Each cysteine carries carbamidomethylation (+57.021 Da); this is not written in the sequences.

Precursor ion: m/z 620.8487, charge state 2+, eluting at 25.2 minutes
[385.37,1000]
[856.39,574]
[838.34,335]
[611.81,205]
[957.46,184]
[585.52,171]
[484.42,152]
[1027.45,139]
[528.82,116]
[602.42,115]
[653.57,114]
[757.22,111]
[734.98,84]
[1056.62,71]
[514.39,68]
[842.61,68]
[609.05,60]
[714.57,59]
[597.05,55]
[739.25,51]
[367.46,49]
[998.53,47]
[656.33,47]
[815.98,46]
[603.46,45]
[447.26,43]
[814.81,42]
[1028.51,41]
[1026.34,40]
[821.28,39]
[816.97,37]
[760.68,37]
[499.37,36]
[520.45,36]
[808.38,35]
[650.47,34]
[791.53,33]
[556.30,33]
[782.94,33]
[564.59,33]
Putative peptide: ALVDQETVPIR
ID confidence: 99%
Formula: C54H93N15O18 | Theoretical neutral mass: 1239.6823 Da | Matched intensity: 70% | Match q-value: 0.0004 | Order taken from the database: A1-L2, P9-R11
Annotation:
[385.37,1000] y3
[856.39,574] b8
[838.34,335] b8-H2O
[611.81,205] prec-H2O++
[957.46,184] y8
[585.52,171] y5
[484.42,152] y4
[1027.45,139] ?
[528.82,116] y9++
[602.42,115] ?
[653.57,114] ?
[757.22,111] b7
[734.98,84] ?
[1056.62,71] y9
[514.39,68] ?
[842.61,68] y7
[609.05,60] ?
[714.57,59] y6
[597.05,55] ?
[739.25,51] ?
[367.46,49] y3-H2O
[998.53,47] ?
[656.33,47] b6
[815.98,46] ?
[603.46,45] ?
[447.26,43] ?
[814.81,42] ?
[1028.51,41] ?
[1026.34,40] ?
[821.28,39] ?
[816.97,37] ?
[760.68,37] ?
[499.37,36] a5
[520.45,36] ?
[808.38,35] ?
[650.47,34] ?
[791.53,33] ?
[556.30,33] ?
[782.94,33] ?
[564.59,33] ?

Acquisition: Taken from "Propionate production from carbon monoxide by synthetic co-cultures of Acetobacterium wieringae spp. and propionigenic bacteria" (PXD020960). Species listed for the study: Acetobacterium wieringae and Anaerotignum neopropionicum DSM 3847. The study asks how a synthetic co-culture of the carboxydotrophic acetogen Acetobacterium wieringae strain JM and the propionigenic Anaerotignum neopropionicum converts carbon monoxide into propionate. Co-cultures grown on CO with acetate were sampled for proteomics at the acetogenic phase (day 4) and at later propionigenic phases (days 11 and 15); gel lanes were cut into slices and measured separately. Recorded for this sample: strain: Acetobacterium wieringae strain JM + Anaerotignum neopropionicum DSM 3847; material: cell pellet; treatment: carbon monoxide with 20 mM acetate; medium: basal medium with 1 mM formate, 0.1 g/L yeast extract, 20 mM acetate, CO/N2/CO2 (50:30:20) headspace; time: day 15; extract: SDS lysate, in-gel trypsin digest; fraction: gel slice 1. Digestion enzyme: trypsin. Spectra were acquired by CID fragmentation; the instrument was LTQ Orbitrap. Fragments were measured at unit resolution, so match them within 0.5 m/z.